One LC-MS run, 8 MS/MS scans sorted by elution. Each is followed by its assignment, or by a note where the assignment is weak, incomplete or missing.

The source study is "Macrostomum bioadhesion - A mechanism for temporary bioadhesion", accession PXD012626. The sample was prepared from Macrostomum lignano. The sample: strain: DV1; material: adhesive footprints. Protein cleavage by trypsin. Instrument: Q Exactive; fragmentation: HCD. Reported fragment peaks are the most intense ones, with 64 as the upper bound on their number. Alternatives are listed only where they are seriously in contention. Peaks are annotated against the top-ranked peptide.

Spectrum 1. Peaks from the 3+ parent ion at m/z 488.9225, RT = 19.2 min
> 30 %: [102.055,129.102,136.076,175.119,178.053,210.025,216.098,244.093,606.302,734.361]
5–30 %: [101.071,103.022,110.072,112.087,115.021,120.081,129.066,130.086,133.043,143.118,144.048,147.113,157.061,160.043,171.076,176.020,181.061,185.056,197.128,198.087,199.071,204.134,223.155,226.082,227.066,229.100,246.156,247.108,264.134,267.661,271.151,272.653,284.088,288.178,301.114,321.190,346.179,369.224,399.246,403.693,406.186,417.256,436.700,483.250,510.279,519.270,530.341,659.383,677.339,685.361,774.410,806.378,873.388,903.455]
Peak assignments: 147.113 -> y1, 417.256 -> y3, 530.341 -> y4, 659.383 -> y5, 129.102 -> y1-H2O, 130.086 -> y1-NH3, 399.246 -> y3-H2O, 321.190 -> y5-H2O 2+, 101.071 -> immonium Q, 102.055 -> immonium E, 112.087 -> immonium R-NH3
Best hit: MQERM[+15.9949]LEIRNK picked at isotope +1
Est. probability: 25%
Runners-up: something unlisted - 75%

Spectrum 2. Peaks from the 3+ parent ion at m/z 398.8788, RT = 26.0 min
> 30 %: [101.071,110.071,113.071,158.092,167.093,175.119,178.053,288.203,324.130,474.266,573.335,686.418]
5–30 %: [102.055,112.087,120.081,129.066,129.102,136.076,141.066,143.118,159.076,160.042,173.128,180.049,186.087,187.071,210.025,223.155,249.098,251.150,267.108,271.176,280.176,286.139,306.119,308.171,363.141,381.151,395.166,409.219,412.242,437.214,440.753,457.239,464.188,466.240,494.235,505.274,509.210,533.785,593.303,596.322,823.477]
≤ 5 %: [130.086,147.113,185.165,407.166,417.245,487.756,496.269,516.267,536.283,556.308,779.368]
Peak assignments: 175.119 -> y1, 288.203 -> y2, 417.245 -> y3, 474.266 -> y4, 573.335 -> y5, 686.418 -> y6, 440.753 -> y7 2+, 505.274 -> y8 2+, 533.785 -> y9 2+, 129.066 -> b2, 186.087 -> b3, 509.210 -> b5, 271.176 -> y2-NH3, 457.239 -> y4-NH3, 556.308 -> y5-NH3, 496.269 -> y8-H2O 2+, 101.071 -> a2, 158.092 -> a3, 159.076 -> int(GE-CO), 187.071 -> int(GE), 280.176 -> int(H[+57.0215]I-CO), 286.139 -> int(VGE), 306.119 -> int(EH[+57.0215]-H2O), 308.171 -> int(H[+57.0215]I), 324.130 -> int(EH[+57.0215]), 363.141 -> int(GEH[+57.0215]-H2O), 381.151 -> int(GEH[+57.0215]), 437.214 -> int(EH[+57.0215]I), 494.235 -> int(GEH[+57.0215]I), 536.283 -> int(EH[+57.0215]IV), 102.055 -> immonium E, 110.071 -> immonium H, 112.087 -> immonium R-NH3
Best hit: GAGEH[+57.0215]IVGELR
Est. probability: 30%
Runners-up: GAGE[+57.0215]HIVGELR - 20%; [+57.0215]-GAGEHIVGELR - 20%; something unlisted - 30%

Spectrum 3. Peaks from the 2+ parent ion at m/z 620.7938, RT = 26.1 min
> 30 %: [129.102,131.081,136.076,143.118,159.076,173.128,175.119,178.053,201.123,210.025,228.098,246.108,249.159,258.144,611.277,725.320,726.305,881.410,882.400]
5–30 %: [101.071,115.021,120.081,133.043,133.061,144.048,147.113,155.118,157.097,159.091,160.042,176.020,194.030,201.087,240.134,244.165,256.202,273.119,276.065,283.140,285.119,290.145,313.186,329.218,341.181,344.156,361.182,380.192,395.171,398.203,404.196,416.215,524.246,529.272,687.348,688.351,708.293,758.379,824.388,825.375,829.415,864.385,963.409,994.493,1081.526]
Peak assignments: 175.119 -> y1, 290.145 -> y2, 361.182 -> y3, 524.246 -> y4, 611.277 -> y5, 725.320 -> y6, 824.388 -> y7, 881.410 -> y8, 994.493 -> y9, 1081.526 -> y10, 159.076 -> b2, 246.108 -> b3, 416.215 -> b5, 273.119 -> y2-NH3, 344.156 -> y3-NH3, 708.293 -> y6-NH3, 864.385 -> y8-NH3, 228.098 -> b3-H2O, 341.181 -> b4-H2O, 398.203 -> b5-H2O, 131.081 -> a2, 129.102 -> int(GV-CO), 157.097 -> int(GV), 173.128 -> int(SL-CO), 201.123 -> int(SL), 240.134 -> int(SLG-H2O), 258.144 -> int(SLG), 136.076 -> immonium Y
Best hit: SASLGVNSYADR picked at isotope +1
Est. probability: 75%
Runners-up: SASLGVN[+0.9840]SYADR - 15%

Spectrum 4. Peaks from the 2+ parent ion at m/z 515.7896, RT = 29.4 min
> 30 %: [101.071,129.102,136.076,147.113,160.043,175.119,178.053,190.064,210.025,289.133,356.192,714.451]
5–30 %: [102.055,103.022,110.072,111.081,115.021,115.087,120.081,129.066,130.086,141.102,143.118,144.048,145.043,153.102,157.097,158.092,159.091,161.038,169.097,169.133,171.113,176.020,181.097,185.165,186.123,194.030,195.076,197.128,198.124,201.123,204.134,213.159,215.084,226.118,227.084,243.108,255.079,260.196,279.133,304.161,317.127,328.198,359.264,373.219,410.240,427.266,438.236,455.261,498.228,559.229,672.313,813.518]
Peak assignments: 147.113 -> y1, 260.196 -> y2, 359.264 -> y3, 714.451 -> y7, 813.518 -> y8, 317.127 -> b2, 559.229 -> b5, 672.313 -> b6, 129.102 -> y1-H2O, 130.086 -> y1-NH3, 190.064 -> a1, 289.133 -> a2, 243.108 -> int(GGQ), 356.192 -> int(GGQL), 101.071 -> immonium Q
Best hit: [+57.0215]-C[+57.0215]VGGQLVIK
Est. probability: 70%
Runners-up: something unlisted - 30%

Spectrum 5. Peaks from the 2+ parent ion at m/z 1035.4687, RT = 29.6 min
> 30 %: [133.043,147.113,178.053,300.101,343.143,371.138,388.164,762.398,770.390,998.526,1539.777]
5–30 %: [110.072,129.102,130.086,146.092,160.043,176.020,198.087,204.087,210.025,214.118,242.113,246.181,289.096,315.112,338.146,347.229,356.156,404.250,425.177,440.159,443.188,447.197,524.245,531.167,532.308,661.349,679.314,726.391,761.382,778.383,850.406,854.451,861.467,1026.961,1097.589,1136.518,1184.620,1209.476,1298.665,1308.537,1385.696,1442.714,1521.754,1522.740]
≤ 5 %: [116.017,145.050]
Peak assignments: 147.113 -> y1, 246.181 -> y2, 347.229 -> y3, 404.250 -> y4, 532.308 -> y5, 661.349 -> y6, 762.398 -> y7, 861.467 -> y8, 998.526 -> y9, 1097.589 -> y10, 1184.620 -> y11, 1298.665 -> y12, 1385.696 -> y13, 1442.714 -> y14, 1539.777 -> y15, 770.390 -> y15 2+, 850.406 -> y16 2+, 300.101 -> b3, 371.138 -> b4, 531.167 -> b5, 1209.476 -> b12, 1308.537 -> b13, 129.102 -> y1-H2O, 130.086 -> y1-NH3, 1521.754 -> y15-H2O, 1522.740 -> y15-NH3, 761.382 -> y15-H2O 2+, 116.017 -> a1, 343.143 -> a4, 1026.961 -> precursor-NH3 2+, 242.113 -> int(PGS), 289.096 -> int(GAC[+57.0215]), 315.112 -> int(C[+57.0215]PG), 356.156 -> int(PGSN), 388.164 -> int(VGAC[+57.0215]), 443.188 -> int(PGSNS), 110.072 -> immonium H, 133.043 -> immonium C(cam)
Best hit: C[+39.9949]VGAC[+57.0215]PGSNSVHVTEQGTVK
Est. probability: 70%
Runners-up: something unlisted - 30%

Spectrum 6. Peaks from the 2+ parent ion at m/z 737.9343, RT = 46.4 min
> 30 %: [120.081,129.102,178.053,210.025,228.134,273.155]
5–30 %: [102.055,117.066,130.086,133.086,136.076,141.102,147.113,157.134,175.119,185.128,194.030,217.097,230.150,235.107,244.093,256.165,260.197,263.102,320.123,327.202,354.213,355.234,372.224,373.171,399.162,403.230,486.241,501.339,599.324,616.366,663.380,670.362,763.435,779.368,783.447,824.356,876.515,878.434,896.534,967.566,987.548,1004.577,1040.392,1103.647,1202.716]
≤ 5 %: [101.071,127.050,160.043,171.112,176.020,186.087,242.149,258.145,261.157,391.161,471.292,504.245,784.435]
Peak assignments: 147.113 -> y1, 260.197 -> y2, 501.339 -> y4, 616.366 -> y5, 763.435 -> y6, 876.515 -> y7, 1004.577 -> y8, 1103.647 -> y9, 1202.716 -> y10, 273.155 -> b2, 372.224 -> b3, 471.292 -> b4, 129.102 -> y1-H2O, 130.086 -> y1-NH3, 987.548 -> y8-NH3, 354.213 -> b3-H2O, 117.066 -> a1, 327.202 -> int(VVQ), 355.234 -> int(QLL), 391.161 -> int(FDQ), 504.245 -> int(QLFD), 101.071 -> immonium Q, 120.081 -> immonium F
Best hit: [+57.0215]-SKVVQLFDQLLK
Est. probability: 50%
Runners-up: SK[+57.0215]VVQLFDQLLK - 20%; something unlisted - 30%

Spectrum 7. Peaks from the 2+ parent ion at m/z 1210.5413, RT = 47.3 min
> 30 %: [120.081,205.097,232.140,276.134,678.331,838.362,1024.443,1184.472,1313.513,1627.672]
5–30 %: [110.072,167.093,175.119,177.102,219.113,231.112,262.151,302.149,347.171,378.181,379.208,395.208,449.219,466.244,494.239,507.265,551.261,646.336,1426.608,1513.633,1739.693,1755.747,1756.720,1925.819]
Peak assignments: 175.119 -> y1, 232.140 -> y2, 379.208 -> y3, 507.265 -> y4, 678.331 -> y6, 838.362 -> y7, 1024.443 -> y8, 1184.472 -> y9, 1313.513 -> y10, 1426.608 -> y11, 1513.633 -> y12, 1627.672 -> y13, 205.097 -> b2, 276.134 -> b3, 494.239 -> b5, 551.261 -> b6, 646.336 -> b7-H2O, 177.102 -> a2, 466.244 -> a5, 219.113 -> int(FA), 347.171 -> int(AFAG), 120.081 -> immonium F
Best hit: GFAFAGLQNSIEC[+57.0215]WC[+57.0215]GNQFGR picked at isotope +1
Est. probability: 98%
PTMs: carbamidomethylation on C13 and carbamidomethylation on C15
Calculated mass: 2418.0634 Da
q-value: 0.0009

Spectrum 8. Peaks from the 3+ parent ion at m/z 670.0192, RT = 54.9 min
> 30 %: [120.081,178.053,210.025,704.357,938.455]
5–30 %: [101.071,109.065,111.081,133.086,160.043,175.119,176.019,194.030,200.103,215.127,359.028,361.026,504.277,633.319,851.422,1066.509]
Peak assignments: 175.119 -> y1, 504.277 -> y4, 633.319 -> y5, 704.357 -> y6, 851.422 -> y7, 938.455 -> y8, 1066.509 -> y9, 200.103 -> int(AQ), 101.071 -> immonium Q, 120.081 -> immonium F
Best hit: LSNDLTILAQSFAEELSR picked at isotope +1
Est. probability: 90%
PTMs: none
Calculated mass: 2006.0320 Da
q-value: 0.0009